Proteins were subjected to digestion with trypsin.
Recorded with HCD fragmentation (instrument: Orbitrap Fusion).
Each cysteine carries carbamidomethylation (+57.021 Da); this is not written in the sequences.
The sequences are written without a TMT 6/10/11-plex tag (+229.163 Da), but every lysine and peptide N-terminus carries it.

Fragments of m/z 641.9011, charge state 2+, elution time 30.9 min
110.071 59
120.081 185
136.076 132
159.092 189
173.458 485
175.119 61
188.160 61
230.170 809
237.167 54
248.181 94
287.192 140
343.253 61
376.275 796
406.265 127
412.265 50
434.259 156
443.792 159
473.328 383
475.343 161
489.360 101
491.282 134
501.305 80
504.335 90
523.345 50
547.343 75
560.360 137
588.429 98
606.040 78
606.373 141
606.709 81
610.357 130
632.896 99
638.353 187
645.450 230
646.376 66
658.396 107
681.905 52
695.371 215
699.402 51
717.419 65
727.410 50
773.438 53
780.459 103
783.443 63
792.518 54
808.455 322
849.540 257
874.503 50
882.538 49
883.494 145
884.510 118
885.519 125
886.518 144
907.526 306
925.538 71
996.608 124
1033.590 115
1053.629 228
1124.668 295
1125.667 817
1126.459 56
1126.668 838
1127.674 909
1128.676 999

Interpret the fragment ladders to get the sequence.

The precursor appears at m/z 641.9011 with charge 2+; its neutral mass is 1281.788 Da.

The y-ion series, read from the C-terminus, with a start of 19.018 (water plus a proton):
y1 376.275: +357.257 = K(+229.16)
y2 475.343: +99.068 = V
y3 588.429: +113.086 = L/I
y4 645.450: +57.021 = G
y5 792.518: +147.068 = F
y6 849.540: +57.022 = G
y7 996.608: +147.068 = F
From the end of the y ladder to the whole peptide (MH+): 286.19 = G with the terminal +229.16

b series | from N-terminus | start H+ (1.007):
b1 287.192: +286.185 = G with the terminal +229.16
b2 434.259: +147.067 = F
b3 491.282: +57.023 = G
b4 638.353: +147.071 = F
b5 695.371: +57.018 = G
b6 808.455: +113.084 = L/I
b7 907.526: +99.071 = V
From the end of the b ladder to the whole peptide (MH+, less water): 357.26 = K(+229.16)

Match: GFGFGLVK, calculated mass 1281.785 Da. Note that the steps do not separate L from I.

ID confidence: 99%
Assigned peaks: 120.081 -> F immonium, 230.170 -> cleaved tag, 287.192 -> b1, 376.275 -> y1, 406.265 -> a2, 434.259 -> b2, 475.343 -> y2, 491.282 -> b3, 588.429 -> y3, 610.357 -> a4, 632.896 -> p-H2O++, 638.353 -> b4, 645.450 -> y4, 695.371 -> b5, 780.459 -> a6, 792.518 -> y5, 808.455 -> b6, 849.540 -> y6, 907.526 -> b7, 996.608 -> y7